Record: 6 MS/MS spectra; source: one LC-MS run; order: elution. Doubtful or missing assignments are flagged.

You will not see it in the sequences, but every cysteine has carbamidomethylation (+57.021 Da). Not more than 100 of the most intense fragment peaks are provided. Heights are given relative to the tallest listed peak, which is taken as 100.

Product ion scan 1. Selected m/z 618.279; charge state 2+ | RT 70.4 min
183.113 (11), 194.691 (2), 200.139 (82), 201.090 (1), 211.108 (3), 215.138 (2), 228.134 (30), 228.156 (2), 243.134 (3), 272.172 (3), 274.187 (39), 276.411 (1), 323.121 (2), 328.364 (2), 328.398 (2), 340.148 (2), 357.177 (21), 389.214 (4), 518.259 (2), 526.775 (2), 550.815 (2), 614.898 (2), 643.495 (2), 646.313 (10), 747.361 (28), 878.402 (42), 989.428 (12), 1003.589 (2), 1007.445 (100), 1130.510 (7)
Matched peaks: 274.187 [y2]; 389.214 [y3]; 518.259 [y4]; 646.313 [y5]; 747.361 [y6]; 878.402 [y7]; 1007.445 [y8]; 228.134 [b2]; 357.177 [b3]; 989.428 [y8-H2O]; 211.108 [b2-NH3]; 340.148 [b3-NH3]; 200.139 [a2]; 215.138 [internal IE-CO]; 243.134 [internal IE]
Top candidate: NIEMTQEDVR at M+1, probability 90%
Explained intensity: 90%
Cleavages seen: 7 of 9

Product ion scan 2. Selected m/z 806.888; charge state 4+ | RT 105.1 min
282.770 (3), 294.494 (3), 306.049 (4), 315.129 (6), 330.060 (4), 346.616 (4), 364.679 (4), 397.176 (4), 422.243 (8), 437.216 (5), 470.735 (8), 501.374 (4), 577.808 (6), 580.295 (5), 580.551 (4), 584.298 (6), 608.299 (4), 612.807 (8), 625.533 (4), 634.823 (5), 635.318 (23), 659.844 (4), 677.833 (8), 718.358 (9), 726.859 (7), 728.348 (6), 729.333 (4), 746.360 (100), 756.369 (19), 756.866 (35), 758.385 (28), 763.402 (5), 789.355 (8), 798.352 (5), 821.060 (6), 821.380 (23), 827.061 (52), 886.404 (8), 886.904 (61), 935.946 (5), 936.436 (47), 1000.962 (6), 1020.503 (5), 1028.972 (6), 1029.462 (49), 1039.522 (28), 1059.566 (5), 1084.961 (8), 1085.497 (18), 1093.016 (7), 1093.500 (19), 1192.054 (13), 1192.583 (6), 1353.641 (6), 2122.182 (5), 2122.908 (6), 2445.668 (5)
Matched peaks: 577.808 [y11^2]; 635.318 [y12^2]; 728.348 [y14^2]; 756.866 [y15^2]; 821.380 [y16^2]; 886.904 [y17^2]; 936.436 [y18^2]; 1000.962 [y19^2]; 1029.462 [y20^2]; 1093.500 [y21^2]; 729.333 [y21^3]; 827.061 [y24^3]; 746.360 [b6]; 470.735 [b8^2]; 1039.522 [b9]; 584.298 [b10^2]; 612.807 [b11^2]; 1353.641 [b12]; 726.859 [b13^2]; 364.679 [b6-H2O^2]; 718.358 [b13-NH3^2]; 315.129 [internal QGE]; 608.299 [internal PPVQGE]
Top candidate: RPQYSNPPVQGEVMEGADN[+0.9840]QGAGEQGRPVR, probability 75%; else RPQYSNPPVQGEVMEGADNQGAGEQ[+0.9840]GRPVR, probability 5%; else RPQYSNPPVQGEVMEGADNQ[+0.9840]GAGEQGRPVR, probability 5%

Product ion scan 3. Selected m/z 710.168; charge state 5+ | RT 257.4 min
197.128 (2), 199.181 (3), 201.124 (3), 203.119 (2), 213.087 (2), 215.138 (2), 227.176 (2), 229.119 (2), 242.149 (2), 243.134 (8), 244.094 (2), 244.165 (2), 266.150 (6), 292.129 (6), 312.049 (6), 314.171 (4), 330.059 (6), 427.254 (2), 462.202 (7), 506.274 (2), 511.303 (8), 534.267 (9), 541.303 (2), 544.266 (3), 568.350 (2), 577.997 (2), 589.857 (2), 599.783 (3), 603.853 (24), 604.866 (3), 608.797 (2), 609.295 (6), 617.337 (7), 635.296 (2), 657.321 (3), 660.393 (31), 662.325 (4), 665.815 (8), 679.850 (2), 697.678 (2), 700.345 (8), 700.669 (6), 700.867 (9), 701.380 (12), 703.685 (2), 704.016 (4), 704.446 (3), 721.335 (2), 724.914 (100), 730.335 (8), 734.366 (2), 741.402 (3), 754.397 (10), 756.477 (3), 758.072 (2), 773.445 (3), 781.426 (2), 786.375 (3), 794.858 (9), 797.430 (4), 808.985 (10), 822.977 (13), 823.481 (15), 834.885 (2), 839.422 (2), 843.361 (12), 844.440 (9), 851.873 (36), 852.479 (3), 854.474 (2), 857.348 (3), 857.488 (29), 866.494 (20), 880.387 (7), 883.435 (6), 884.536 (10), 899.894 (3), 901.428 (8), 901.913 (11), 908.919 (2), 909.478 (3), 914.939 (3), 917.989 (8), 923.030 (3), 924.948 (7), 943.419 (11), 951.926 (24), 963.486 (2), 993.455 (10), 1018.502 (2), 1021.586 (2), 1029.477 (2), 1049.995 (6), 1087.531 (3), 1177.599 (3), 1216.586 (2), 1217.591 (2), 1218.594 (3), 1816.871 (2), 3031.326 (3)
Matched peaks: 617.337 [y5]; 754.397 [y6]; 883.435 [y7]; 1087.531 [y9]; 544.266 [y9^2]; 1216.586 [y10]; 608.797 [y10^2]; 665.815 [y11^2]; 730.335 [y12^2]; 794.858 [y13^2]; 851.873 [y14^2]; 951.926 [y16^2]; 1049.995 [y18^2]; 700.345 [y18^3]; 741.402 [b6]; 603.853 [b10^2]; 660.393 [b11^2]; 724.914 [b12^2]; 773.445 [b13^2]; 822.977 [b14^2]; 866.494 [b15^2]; 577.997 [b15^3]; 923.030 [b16^2]; 599.783 [y10-H2O^2]; 721.335 [y12-H2O^2]; 843.361 [y14-NH3^2]; 899.894 [y15-NH3^2]; 943.419 [y16-NH3^2]; 857.488 [b15-H2O^2]; 197.128 [internal PV]; 201.124 [internal SI]; 215.138 [internal IE-CO]; 229.119 [internal LD]; 243.134 [internal IE]; 244.094 [internal DQ]; 823.481 [b14^2 isotope]; 1217.591 [y10 isotope]; 1218.594 [y10 2nd isotope]
Top candidate: IRLDQDRLPVIEPVSINEENEGFEHNTQVR, probability 98%
Explained intensity: 62%
Cleavages seen: 16 of 29

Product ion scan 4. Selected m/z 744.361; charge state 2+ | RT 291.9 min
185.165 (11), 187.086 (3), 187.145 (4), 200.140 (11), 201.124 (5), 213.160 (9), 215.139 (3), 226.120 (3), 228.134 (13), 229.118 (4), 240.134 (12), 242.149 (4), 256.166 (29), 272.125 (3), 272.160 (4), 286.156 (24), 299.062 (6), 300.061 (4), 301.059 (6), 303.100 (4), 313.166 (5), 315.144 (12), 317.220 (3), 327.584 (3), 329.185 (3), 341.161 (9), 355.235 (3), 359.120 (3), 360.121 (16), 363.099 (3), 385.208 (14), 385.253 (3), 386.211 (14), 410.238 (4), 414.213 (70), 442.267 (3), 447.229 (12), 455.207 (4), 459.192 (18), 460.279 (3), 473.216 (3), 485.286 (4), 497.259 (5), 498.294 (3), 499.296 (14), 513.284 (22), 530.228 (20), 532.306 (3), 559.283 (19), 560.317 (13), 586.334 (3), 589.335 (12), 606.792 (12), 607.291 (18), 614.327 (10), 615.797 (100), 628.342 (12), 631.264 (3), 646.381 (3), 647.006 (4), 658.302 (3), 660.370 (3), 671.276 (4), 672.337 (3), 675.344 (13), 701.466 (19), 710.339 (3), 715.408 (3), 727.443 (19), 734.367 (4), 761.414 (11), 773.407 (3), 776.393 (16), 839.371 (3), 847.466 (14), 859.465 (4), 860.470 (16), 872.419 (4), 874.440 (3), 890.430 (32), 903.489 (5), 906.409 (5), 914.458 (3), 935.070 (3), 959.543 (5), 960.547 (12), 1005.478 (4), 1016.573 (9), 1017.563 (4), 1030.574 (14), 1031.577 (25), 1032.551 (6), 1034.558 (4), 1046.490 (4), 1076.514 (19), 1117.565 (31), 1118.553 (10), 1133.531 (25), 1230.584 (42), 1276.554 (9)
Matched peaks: 447.229 [y4]; 560.317 [y5]; 675.344 [y6]; 776.393 [y7]; 890.430 [y8]; 1076.514 [y9]; 1133.531 [y10]; 1230.584 [y11]; 615.797 [y11^2]; 672.337 [y12^2]; 872.419 [y8-H2O]; 606.792 [y11-H2O^2]; 607.291 [y11-NH3^2]; 240.134 [b2-H2O]; 341.161 [internal PGW]; 455.207 [internal PGWN]; 671.276 [internal PGWNTD]
Top candidate: [+43.0058]-TLPGWNTDISNAR, probability 90%
Explained intensity: 32%
Cleavages seen: 9 of 12

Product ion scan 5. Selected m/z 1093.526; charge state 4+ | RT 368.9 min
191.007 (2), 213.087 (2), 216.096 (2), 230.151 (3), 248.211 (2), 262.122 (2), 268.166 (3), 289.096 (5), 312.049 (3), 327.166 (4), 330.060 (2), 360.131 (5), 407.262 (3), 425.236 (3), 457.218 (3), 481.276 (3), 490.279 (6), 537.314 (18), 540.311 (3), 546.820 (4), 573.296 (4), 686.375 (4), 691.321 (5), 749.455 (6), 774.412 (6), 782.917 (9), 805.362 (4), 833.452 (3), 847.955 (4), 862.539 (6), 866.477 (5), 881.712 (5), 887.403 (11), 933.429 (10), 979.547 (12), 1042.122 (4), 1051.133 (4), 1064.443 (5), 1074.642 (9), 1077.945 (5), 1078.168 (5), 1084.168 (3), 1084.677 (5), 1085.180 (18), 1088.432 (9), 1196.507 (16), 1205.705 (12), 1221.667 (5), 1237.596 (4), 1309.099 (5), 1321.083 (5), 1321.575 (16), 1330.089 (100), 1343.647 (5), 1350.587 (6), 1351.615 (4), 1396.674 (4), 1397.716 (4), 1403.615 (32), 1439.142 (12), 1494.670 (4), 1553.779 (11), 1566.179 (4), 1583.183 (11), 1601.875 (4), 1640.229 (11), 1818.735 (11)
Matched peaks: 691.321 [y6]; 805.362 [y7]; 933.429 [y8]; 1064.443 [y9]; 1350.587 [y12]; 1818.735 [y16]; 1196.507 [y21^2]; 1330.089 [y24^2]; 1403.615 [y25^2]; 1439.142 [y26^2]; 1583.183 [y28^2]; 216.096 [b2]; 866.477 [b8]; 979.547 [b9]; 490.279 [b9^2]; 546.820 [b10^2]; 1205.705 [b11]; 782.917 [b14^2]; 1088.432 [y19-NH3^2]; 1321.083 [y24-H2O^2]; 1321.575 [y24-NH3^2]; 1494.670 [y27-NH3^2]; 327.166 [b3-NH3]; 481.276 [b9-H2O^2]; 1074.642 [b10-H2O]; 774.412 [b14-NH3^2]; 847.955 [b15-NH3^2]; 230.151 [internal TK]; 268.166 [internal PAV]; 289.096 [internal CQ]; 360.131 [internal CQA]
Top candidate: NTKPPLSQLLICQAFPAVAQCTLHTDDNATMQNGGECLR at M+1, probability 90%
Explained intensity: 64%
Cleavages seen: 15 of 38

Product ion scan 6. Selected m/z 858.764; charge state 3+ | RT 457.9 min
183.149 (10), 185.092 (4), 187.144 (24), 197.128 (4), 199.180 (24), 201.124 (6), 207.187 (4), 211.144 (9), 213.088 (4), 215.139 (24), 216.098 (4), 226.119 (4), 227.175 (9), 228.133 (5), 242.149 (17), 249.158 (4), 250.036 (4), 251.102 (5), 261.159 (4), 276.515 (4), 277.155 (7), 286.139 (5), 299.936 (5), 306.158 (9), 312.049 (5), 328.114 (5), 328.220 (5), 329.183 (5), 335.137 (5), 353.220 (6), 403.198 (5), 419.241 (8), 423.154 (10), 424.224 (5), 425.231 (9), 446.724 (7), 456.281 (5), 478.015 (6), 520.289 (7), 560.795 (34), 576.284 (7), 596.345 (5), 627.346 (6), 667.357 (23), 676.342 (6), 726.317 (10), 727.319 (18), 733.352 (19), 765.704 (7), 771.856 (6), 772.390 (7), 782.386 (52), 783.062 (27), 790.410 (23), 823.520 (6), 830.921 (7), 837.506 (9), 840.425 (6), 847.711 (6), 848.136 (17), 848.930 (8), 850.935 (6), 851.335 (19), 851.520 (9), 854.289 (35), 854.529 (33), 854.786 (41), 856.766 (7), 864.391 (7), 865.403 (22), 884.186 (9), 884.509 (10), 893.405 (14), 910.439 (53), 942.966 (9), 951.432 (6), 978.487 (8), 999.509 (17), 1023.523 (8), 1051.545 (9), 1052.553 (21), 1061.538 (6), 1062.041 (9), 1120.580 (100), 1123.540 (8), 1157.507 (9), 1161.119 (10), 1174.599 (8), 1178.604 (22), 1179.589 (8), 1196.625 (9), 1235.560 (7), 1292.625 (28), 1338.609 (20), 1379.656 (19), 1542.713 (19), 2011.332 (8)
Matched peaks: 306.158 [y2]; 419.241 [y3]; 520.289 [y4]; 667.357 [y5]; 782.386 [y6]; 910.439 [y7]; 1023.523 [y8]; 1120.580 [y9]; 560.795 [y9^2]; 1292.625 [y11]; 1379.656 [y12]; 1542.713 [y13]; 771.856 [y13^2]; 1123.540 [y19^2]; 215.139 [b2]; 328.220 [b3]; 456.281 [b4]; 627.346 [b6]; 790.410 [b7]; 893.405 [y7-NH3]; 446.724 [y7-H2O^2]; 197.128 [b2-H2O]; 772.390 [b7-H2O]; 187.144 [a2]
Top candidate: TILQGNYIQYSGDPLQDFTLMR at M+1, probability 85%
Explained intensity: 40%
Cleavages seen: 16 of 21

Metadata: In terms of species, the sample is from Homo sapiens. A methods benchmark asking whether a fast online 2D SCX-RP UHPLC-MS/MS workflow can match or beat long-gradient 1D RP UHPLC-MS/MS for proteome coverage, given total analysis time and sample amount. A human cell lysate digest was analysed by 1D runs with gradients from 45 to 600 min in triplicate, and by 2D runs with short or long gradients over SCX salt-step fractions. Sample details: material: cell lysate tryptic digest; method: 1D RP UHPLC-MS/MS, 600 min gradient. Enzyme used for proteolysis: trypsin. Note that fragmentation was by HCD.